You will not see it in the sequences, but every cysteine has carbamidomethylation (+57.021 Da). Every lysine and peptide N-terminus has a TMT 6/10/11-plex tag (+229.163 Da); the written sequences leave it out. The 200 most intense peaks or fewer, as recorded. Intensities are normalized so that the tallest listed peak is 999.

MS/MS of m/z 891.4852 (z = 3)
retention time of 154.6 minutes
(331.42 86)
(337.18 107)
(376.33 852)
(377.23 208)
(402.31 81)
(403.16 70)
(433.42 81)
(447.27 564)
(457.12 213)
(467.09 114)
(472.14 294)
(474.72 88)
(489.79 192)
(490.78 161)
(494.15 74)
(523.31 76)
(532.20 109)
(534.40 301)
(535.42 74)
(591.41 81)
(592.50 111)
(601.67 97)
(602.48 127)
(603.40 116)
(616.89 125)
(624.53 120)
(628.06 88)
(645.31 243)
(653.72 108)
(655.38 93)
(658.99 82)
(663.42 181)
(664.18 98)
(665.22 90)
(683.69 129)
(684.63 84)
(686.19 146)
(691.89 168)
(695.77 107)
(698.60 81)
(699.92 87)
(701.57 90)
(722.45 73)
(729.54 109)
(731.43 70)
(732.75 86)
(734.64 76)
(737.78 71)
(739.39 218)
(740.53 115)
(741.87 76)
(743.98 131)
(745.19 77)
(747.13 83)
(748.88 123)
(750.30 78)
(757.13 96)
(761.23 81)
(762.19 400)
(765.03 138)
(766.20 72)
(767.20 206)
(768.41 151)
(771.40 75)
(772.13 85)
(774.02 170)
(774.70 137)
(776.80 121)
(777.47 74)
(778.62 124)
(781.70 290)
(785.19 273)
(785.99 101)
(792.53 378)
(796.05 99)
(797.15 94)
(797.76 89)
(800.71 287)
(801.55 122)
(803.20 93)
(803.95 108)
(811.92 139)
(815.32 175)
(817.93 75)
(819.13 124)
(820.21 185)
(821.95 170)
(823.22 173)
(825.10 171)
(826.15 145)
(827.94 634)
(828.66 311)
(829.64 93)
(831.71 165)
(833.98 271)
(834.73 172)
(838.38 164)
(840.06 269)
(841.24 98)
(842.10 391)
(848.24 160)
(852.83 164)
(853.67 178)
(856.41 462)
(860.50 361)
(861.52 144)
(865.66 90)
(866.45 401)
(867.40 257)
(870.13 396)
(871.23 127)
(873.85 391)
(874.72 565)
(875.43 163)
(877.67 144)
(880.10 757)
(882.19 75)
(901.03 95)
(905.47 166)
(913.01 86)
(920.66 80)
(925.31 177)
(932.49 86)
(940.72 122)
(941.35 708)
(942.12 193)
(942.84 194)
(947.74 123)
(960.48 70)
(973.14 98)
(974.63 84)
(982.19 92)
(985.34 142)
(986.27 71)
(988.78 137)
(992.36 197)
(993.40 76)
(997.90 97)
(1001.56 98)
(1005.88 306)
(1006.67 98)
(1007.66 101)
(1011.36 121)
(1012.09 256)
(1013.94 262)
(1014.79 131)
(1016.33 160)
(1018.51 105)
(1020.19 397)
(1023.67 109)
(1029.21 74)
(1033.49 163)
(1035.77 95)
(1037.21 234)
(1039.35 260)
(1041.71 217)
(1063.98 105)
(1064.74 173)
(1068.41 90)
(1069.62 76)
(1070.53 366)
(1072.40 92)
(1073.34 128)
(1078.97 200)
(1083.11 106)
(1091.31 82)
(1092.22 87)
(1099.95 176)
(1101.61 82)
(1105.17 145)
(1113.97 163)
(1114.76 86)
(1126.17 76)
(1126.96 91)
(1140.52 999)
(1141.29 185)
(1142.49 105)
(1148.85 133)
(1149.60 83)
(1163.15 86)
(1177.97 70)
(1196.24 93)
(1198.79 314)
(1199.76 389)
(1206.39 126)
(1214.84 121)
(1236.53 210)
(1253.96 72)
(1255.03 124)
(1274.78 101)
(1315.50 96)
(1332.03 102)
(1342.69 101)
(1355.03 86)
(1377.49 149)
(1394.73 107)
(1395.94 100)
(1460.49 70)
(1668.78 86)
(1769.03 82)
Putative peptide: QGGPPTVFGQPVEMLLEESAK (0.99)
Formula: C114[13C]8H196N26[15N]2O36S | Monoisotopic mass: 2671.4297 Da | Source protein: Iq calmodulin-binding motif family protein (PAPYR_1094, A0ABQ8UXF1) | Taxon: Paratrimastix pyriformis | Observed mass: 2671.434 Da | Residues the ladder does not order: Q1-G3, P4-V7, F8-Q10, P11-V12
Fragment matches:
- 376.33: y1
- 447.27: y2
- 534.40: y3
- 663.42: y4
- 792.53: y5
- 905.47: y6
- 1018.51: y7
- 737.78: y11^2
- 472.14: b3
- 866.45: b7
- 1198.79: b10
- 1394.73: b12
- 762.19: b13^2
- 827.94: b14^2
- 941.35: b16^2
- 1005.88: b17^2
- 750.30: b6-17
- 1070.53: b9 or b18^2
- 377.23: y1 isotope
- 535.42: y3 isotope
- 867.40: b7 isotope

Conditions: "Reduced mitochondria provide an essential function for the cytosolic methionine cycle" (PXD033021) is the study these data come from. Sampled organism(s): Paratrimastix pyriformis. Conditions of this sample: material: cells; tmt channels: differential centrifugation subcellular fractions (LOPIT). Protein cleavage by trypsin. Spectra were recorded on Orbitrap Fusion using CID fragmentation. Fragments were measured at unit resolution, so match them within 0.5 m/z.